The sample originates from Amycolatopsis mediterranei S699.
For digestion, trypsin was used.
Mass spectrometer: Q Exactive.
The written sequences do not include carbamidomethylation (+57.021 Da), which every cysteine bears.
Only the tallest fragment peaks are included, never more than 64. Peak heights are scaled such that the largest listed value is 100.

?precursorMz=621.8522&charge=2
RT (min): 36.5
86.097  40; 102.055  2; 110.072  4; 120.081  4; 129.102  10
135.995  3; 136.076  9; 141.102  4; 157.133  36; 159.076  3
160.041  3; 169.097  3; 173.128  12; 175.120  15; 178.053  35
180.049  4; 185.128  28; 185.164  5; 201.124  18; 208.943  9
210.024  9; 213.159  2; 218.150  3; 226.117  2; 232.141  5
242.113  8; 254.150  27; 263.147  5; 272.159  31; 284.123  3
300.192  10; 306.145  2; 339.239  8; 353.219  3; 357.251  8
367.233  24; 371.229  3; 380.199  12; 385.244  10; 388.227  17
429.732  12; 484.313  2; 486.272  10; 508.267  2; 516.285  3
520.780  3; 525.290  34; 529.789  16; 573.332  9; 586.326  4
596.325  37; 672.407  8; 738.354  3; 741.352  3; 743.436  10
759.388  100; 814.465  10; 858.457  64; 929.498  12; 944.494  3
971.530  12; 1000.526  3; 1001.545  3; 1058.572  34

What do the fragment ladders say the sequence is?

The 2+ precursor at m/z 621.8522 corresponds to a neutral mass of 1241.690 Da.

The y ions, taken from the C-terminus, build up from water plus a proton (19.018):
y1 175.120: +156.102 = R
y2 232.141: +57.021 = G
y? 388.227: +156.086 = maybe R, or G + V; order not shown
y? 525.290: +137.063 = H
y? 596.325: +71.035 = A
y? 759.388: +163.063 = Y
y? 858.457: +99.069 = V
y? 971.530: +113.073 = L/I
y? 1058.572: +87.042 = S
From the end of the y ladder to the whole peptide (MH+): 184.13 = maybe A + L/I; order not shown

From the N-terminus, the b series, with one proton (1.007) as its origin:
b2 185.128: +184.121 = maybe A + L/I; order not shown
b3 272.159: +87.031 = S
b4 385.244: +113.085 = L/I
b5 484.313: +99.069 = V

That gives [gap 184.121]SLVYAH[gap 156.086]GR; these steps do not settle the rest. Leu and Ile weigh the same, so both are written L.

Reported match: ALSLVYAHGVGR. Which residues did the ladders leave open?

AL accounts for the 184.121 gap (calc. 184.121).
GV accounts for the 156.086 gap (calc. 156.090).
Whole peptide: calculated 1241.688 Da, measured 1241.690.

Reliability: very high
Labelled peaks: 86.097 = immonium L/I | 110.072 = immonium H | 136.076 = immonium Y | 157.133 = a2 | 173.128 = internal LS-CO | 175.120 = y1 | 185.128 = b2 | 185.164 = internal LV-CO | 201.124 = internal LS | 213.159 = internal LV | 232.141 = y2 | 254.150 = b3-H2O | 272.159 = b3 | 300.192 = internal SLV | 357.251 = a4 | 367.233 = b4-H2O | 380.199 = y7++ | 385.244 = b4 | 388.227 = y4 | 429.732 = y8++ | 484.313 = b5 | 486.272 = y9++ | 508.267 = y5-NH3 | 520.780 = y10-H2O++ | 525.290 = y5 | 529.789 = y10++ | 586.326 = y11++ | 596.325 = y6 | 759.388 = y7 | 858.457 = y8 | 971.530 = y9 | 1058.572 = y10
Another precursor seems to contribute: SGPADAAVGIEVR/2 at m/z 621.33, with 242.113 = b3 | 573.332 = y5 | 672.407 = y6 | 743.436 = y7 | 929.498 = y9